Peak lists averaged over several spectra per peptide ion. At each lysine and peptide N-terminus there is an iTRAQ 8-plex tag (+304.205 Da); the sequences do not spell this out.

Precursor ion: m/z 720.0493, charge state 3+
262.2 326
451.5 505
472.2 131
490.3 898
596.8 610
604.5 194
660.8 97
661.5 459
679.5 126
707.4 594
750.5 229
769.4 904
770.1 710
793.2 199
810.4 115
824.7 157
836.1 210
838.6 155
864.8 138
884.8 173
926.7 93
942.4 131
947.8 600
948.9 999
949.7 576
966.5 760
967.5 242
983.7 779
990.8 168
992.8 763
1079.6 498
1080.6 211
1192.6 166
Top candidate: NFLDGDLIESFLDLSR
Confidence: 90%
Could also be: -
Mods: only the fixed ones
Molecular formula: C90[13C]7H152N23[15N]O31
Intensity explained: 59%
Bonds covered: 6 of 15
Residues whose order the peaks leave open: N1-L3, D4-E9, F11-L12, D13-L14
Fragment annotation: 262.2 -> y_2; 490.3 -> y_4; 750.5 -> y_6; 679.5 -> b_3; 661.5 -> b_9²⁺; 948.9 -> b_14²⁺; 992.8 -> b_15²⁺; 472.2 -> y_4-H2O; 769.4 -> b_11-H2O²⁺; 983.7 -> b_15-H2O²⁺; 596.8 -> y_10²⁺ or b_8²⁺; 966.5 -> y_8 or b_6; 1079.6 -> y_9 or b_7; 1192.6 -> y_10 or b_8

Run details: Biological source: Arabidopsis thaliana. Peptides were fragmented with CID. The fragment scans are low resolution (about ±0.5 m/z).